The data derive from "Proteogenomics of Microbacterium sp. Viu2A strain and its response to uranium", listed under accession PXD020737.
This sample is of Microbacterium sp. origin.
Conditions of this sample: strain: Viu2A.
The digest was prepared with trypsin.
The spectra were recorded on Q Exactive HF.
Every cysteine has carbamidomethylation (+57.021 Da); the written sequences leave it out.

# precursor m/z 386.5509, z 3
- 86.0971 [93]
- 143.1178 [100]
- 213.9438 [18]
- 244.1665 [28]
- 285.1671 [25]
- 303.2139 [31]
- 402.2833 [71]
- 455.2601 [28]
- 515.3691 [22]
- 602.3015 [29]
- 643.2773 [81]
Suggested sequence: RGAENDLVKR (prob. 90%)
Theoretical neutral mass: 1156.6313 Da
Measured neutral mass: 1156.631 Da
Assigned peaks: 303.2139 [y2] | 402.2833 [y3] | 515.3691 [y4] | 285.1671 [b3] | 643.2773 [b6] | 86.0971 [Imm-L/I]